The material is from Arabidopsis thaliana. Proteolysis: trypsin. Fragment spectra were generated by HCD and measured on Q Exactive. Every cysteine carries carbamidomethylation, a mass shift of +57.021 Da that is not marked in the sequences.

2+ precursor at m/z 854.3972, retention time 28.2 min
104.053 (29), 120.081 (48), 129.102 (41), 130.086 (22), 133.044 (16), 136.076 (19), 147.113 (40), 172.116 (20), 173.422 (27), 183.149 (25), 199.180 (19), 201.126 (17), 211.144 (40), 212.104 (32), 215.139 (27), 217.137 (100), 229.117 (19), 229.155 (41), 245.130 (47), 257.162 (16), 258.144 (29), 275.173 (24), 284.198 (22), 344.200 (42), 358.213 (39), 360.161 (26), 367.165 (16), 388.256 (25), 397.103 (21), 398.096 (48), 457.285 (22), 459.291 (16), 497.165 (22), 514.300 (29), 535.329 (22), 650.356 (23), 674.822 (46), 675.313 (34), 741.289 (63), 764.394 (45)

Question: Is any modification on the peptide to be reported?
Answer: No modifications to list.

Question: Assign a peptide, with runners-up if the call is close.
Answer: MLDPNCNVNDFLQK 99%

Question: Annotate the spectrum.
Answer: a2 = 217.137; Imm-F = 120.081; b2 = 245.130; y11++ = 674.822; y6 = 764.394; y1-H2O = 129.102; y1 = 147.113; PN internal = 212.104; y2-NH3 = 258.144; Imm-M = 104.053; b3 = 360.161; y3 = 388.256; y2 = 275.173; y5 = 650.356; y1-NH3 = 130.086; y4 = 535.329; LD internal = 229.117; LD-CO internal = 201.126; Imm-C(cam) = 133.044; y2-H2O = 257.162